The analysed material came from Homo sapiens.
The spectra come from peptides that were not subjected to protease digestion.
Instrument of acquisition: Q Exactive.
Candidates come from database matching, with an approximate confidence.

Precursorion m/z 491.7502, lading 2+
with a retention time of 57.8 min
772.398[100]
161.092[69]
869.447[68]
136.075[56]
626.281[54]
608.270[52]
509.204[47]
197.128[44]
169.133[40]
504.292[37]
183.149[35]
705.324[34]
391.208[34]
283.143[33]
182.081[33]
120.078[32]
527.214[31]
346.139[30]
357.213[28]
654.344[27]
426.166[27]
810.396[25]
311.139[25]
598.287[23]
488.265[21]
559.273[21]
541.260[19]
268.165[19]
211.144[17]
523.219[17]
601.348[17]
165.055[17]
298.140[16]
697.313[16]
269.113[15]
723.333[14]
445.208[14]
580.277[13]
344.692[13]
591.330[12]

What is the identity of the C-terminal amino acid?
Alanine (A)

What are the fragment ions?
136.075	imm. Y
161.092	y2
268.165	int(PVA)
283.143	a2
311.139	b2
357.213	y4
426.166	b3
509.204	b4-H2O
527.214	b4
598.287	a5
608.270	b5-H2O
626.281	b5
654.344	y7-H2O
705.324	b6-H2O
723.333	b6

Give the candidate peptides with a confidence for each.
1) YFDTVPVAA 99%

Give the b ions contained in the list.
b2, b3, b4, b5 and b6.

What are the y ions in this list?
y2 and y4.

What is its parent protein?
Splicing factor 3B subunit 3 (SF3B3, Q15393), residues 329 to 337.